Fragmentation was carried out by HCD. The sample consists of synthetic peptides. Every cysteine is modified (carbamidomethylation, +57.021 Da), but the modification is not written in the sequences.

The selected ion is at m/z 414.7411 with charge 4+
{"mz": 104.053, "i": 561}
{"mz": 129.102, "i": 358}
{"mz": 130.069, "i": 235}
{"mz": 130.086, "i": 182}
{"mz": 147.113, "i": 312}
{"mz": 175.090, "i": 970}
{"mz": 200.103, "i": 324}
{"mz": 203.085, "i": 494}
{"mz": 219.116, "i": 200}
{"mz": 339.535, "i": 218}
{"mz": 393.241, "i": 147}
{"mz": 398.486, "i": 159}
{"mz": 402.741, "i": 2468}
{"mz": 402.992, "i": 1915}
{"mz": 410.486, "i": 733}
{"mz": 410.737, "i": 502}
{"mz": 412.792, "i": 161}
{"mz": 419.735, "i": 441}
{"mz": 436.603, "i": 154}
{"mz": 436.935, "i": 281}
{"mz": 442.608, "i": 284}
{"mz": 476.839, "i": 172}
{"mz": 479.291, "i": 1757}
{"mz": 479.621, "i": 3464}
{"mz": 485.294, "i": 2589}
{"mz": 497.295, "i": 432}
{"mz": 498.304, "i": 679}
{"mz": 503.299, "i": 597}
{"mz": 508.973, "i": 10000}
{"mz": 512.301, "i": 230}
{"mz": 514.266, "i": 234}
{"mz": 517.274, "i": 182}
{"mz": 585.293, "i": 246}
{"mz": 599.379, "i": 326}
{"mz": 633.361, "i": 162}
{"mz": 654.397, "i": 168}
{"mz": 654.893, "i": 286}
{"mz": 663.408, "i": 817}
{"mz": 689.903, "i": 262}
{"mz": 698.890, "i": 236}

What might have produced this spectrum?
1) MAQQNMKVRPVLLK (confidence 0.99)

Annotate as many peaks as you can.
147.113: y(1), 412.792: y(7) 2+, 476.839: y(8) 2+, 599.379: y(10) 2+, 663.408: y(11) 2+, 442.608: y(11) 3+, 485.294: y(12) 3+, 508.973: y(13) 3+, 203.085: b(2), 129.102: y(1)-H2O, 130.086: y(1)-NH3, 654.893: y(11)-NH3 2+, 175.090: a(2), 410.486: precursor-NH3 4+, 200.103: int(AQ), 104.053: Imm-M, 410.737: precursor-NH3 4+ isotope

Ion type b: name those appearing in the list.
b2.

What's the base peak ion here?
The annotation at m/z 508.973 is y(13) 3+, which stands for the last 13 residues (AQQNMKVRPVLLK), charge 3+.

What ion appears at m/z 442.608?
m/z 442.608 = y(11) 3+; the last 11 residues (QNMKVRPVLLK), charge 3+.

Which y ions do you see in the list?
y1, y7, y8, y10, y11, y12 and y13.